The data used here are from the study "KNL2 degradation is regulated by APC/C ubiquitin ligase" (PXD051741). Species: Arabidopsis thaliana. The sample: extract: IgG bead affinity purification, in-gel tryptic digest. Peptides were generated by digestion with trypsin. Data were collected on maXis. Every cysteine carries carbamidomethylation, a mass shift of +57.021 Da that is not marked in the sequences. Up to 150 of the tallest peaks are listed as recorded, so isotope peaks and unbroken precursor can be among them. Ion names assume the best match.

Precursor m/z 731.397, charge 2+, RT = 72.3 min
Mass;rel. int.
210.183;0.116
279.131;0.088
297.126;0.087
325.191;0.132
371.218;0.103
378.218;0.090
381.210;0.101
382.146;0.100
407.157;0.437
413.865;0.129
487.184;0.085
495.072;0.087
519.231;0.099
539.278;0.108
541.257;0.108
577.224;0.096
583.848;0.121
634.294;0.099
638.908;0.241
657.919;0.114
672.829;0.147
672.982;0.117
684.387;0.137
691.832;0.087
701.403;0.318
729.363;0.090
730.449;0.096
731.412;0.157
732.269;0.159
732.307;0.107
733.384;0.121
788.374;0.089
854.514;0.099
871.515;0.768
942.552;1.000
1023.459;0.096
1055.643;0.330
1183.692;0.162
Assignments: 701.403 (y5) | 871.515 (y7) | 942.552 (y8) | 1055.643 (y9) | 1183.692 (y10) | 407.157 (b3) | 684.387 (y5-NH3)
Peptide matches:
1. DYQLAGLNWLIR (confidence 0.90)
Mods: none; Explained intensity: 48%; Bond coverage: 5 of 11; Neutral mass: 1460.779 Da; Order not fixed by the main ion series: D1-Y2, G6-L7, N8-R12